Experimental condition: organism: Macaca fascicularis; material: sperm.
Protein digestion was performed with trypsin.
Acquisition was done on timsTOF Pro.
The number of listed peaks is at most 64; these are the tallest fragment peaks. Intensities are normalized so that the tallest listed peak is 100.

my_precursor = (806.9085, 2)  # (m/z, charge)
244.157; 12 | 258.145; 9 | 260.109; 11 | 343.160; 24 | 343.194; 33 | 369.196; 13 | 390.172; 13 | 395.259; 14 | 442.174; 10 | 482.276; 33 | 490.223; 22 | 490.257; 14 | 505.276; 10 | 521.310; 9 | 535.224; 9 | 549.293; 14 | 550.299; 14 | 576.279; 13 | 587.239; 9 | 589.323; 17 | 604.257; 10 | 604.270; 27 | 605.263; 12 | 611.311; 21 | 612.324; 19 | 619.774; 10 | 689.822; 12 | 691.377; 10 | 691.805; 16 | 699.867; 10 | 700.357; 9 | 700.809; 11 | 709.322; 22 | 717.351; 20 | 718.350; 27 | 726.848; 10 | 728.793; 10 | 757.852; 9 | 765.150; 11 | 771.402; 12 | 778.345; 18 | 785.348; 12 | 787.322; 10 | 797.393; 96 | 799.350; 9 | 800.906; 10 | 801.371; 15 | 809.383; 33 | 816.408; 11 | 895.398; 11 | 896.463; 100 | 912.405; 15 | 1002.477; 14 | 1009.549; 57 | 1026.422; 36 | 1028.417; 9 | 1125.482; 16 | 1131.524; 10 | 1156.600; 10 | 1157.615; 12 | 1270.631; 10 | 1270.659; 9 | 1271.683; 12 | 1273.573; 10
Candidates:
* DVGANFIVWEIHGR	0.99
Modified residues: none
Elemental formula: C74H109N21O20
Precursor mass error: -8.3 ppm
Intensity explained: 43%
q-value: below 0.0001
Fragment assignments: y3+ 369.196 | y4+ 482.276 | y5+ 611.311 | y6+ 797.393 | y7+ 896.463 | y8+ 1009.549 | y8++ 505.276 | y9+ 1156.600 | y10+ 1270.659 | y12++ 699.867 | b4+ 343.160 | b6+ 604.270 | b7+ 717.351 | b8+ 816.408 | b9+ 1002.477 | b10+ 1131.524 | b6-NH3+ 587.239 | int. GANF 390.172